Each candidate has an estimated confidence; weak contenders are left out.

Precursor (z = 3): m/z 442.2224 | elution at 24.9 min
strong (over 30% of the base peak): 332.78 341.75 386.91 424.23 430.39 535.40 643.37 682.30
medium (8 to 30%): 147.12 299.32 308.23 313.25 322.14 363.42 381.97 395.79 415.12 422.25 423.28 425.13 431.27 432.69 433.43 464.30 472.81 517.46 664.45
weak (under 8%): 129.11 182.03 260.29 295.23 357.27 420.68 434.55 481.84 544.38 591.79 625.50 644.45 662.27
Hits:
* AAKGDTVM[Oxidation]ATSTR	99%
Modified residues: oxidation on M8
Chemical formula: C52H93N17O21S
Backbone bonds with an ion: 6 of 12
Peak identities:
m/z 363.42: y3 +STR
m/z 464.30: y4 +T
m/z 535.40: y5 +A
m/z 682.30: y6 +M[Oxidation]
m/z 341.75: y6(2+)
m/z 591.79: y11(2+)
m/z 544.38: b6
m/z 643.37: b7 +V
m/z 322.14: b7(2+)
m/z 395.79: b8(2+) +M[Oxidation]
m/z 481.84: b10(2+) +AT
m/z 625.50: b7-18
m/z 313.25: b7-18(2+)
m/z 386.91: b8-18(2+)
m/z 422.25: b9-18(2+)
m/z 472.81: b10-18(2+)
m/z 644.45: b7 isotope

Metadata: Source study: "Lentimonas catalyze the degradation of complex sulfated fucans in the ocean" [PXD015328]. Experimental condition: organism: Lentimonas sp; material: cells; extract: soluble proteins, in-gel tryptic digest. Enzyme used for proteolysis: trypsin. The mass spectrometer used was LTQ Orbitrap, with CID as the fragmentation method. Fragment masses are of low resolution, good to about 0.5 m/z.